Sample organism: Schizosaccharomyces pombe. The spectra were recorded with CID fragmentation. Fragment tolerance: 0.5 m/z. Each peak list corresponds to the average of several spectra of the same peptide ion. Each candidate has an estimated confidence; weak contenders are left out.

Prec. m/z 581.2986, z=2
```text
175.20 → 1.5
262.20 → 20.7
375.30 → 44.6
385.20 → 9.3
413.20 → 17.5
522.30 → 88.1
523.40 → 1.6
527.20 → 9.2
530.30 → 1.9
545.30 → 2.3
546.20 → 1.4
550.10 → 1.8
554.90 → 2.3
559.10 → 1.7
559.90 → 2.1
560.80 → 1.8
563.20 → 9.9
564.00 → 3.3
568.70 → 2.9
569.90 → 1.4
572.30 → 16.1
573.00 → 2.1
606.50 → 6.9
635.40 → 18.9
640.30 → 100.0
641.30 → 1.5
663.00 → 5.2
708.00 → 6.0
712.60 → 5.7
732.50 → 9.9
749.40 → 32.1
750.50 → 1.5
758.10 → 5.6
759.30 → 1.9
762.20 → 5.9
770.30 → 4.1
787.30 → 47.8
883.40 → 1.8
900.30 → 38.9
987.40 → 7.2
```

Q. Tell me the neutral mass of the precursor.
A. With 1.00728 as the proton mass, (m/z − 1.00728) × 2 = 1160.583 Da.

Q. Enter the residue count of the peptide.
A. Number of residues: 10.

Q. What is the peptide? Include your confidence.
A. Q[-17.0265]SDVNLFLSR
Probability: 99%

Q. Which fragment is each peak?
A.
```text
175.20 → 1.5 y1
262.20 → 20.7 y2
375.30 → 44.6 y3
385.20 → 9.3 a4
413.20 → 17.5 b4
522.30 → 88.1 y4
523.40 → 1.6 y4 isotope
527.20 → 9.2 b5
530.30 → 1.9 ?
545.30 → 2.3 ?
546.20 → 1.4 ?
550.10 → 1.8 ?
554.90 → 2.3 ?
559.10 → 1.7 ?
559.90 → 2.1 ?
560.80 → 1.8 ?
563.20 → 9.9 ?
564.00 → 3.3 ?
568.70 → 2.9 ?
569.90 → 1.4 ?
572.30 → 16.1 prec-H2O++
573.00 → 2.1 ?
606.50 → 6.9 ?
635.40 → 18.9 y5
640.30 → 100.0 b6
641.30 → 1.5 b6 isotope
663.00 → 5.2 ?
708.00 → 6.0 ?
712.60 → 5.7 ?
732.50 → 9.9 y6-NH3
749.40 → 32.1 y6
750.50 → 1.5 y6 isotope
758.10 → 5.6 ?
759.30 → 1.9 ?
762.20 → 5.9 ?
770.30 → 4.1 b7-NH3
787.30 → 47.8 b7
883.40 → 1.8 b8-NH3
900.30 → 38.9 b8
987.40 → 7.2 b9
```

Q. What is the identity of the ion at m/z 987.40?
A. m/z: 987.40 | Ion: b9 | Description: the first 9 residues (QSDVNLFLS), charge 1+

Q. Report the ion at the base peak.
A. mz=640.30; ion=b6; description=the first 6 residues (QSDVNL), charge 1+